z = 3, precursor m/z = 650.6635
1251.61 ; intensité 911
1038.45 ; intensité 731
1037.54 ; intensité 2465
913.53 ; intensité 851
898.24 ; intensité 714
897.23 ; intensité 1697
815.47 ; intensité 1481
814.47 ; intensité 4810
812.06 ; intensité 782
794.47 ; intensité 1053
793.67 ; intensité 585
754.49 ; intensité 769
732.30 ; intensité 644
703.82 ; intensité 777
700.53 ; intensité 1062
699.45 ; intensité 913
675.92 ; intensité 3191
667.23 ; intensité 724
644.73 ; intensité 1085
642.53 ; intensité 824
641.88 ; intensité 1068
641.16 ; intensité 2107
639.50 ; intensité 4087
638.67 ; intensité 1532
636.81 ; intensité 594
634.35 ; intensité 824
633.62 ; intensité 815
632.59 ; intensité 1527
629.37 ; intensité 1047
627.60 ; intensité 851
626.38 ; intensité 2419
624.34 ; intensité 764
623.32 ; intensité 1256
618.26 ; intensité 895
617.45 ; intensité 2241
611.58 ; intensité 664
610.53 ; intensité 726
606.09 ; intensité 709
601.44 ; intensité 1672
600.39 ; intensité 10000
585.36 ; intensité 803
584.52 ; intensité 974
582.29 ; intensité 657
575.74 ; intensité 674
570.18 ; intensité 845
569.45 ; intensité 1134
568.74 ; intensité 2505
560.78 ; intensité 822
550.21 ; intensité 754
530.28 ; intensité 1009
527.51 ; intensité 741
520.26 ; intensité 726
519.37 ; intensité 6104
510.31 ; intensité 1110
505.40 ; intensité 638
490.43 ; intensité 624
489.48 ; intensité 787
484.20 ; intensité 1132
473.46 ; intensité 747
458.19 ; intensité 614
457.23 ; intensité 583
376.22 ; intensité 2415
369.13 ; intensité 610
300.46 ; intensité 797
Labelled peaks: y(8)++ (457.23), b(2)-H2O+ (473.46), b(7)-H2O++ (510.31), b(7)++ (519.37), b(8)++ (568.74), y(5)-H2O+ (582.29), y(5)+ (600.39), y(5)+ M+1 (601.44), b(9)-H2O++ (617.45), b(9)++ (626.38), y(11)++ (629.37), parent-H2O+++ (644.73), b(10)++ (675.92), y(6)+ (699.45), b(5)+ (794.47), y(7)+ (814.47), y(7)+ M+1 (815.47), y(8)+ (913.53), b(7)+ (1037.54), b(7)+ M+1 (1038.45), b(9)+ (1251.61)
Hits:
#1 (tmt)-FNSDTNEVDVPLNTR, probability 90%
Modified residues: a TMT 6/10/11-plex tag on the N-terminus
Monoisotopic mass: 1948.9693 Da
Share of listed intensity explained: 52%
Bonds covered: 6 of 14
Source protein: Bone morphogenetic protein receptor type-1A (BMPR1A, P36894)
Location: 387-401
Species: Homo sapiens
Order not fixed by the main ion series: F1-D4, N6-E7, P11-R15

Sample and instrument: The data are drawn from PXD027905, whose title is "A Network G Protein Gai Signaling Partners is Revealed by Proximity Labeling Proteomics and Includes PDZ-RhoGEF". Derived from Homo sapiens. The digest was prepared with trypsin. The spectra come from Orbitrap Fusion, and fragmentation was by CID. Fragment masses are of low resolution, good to about 0.5 m/z.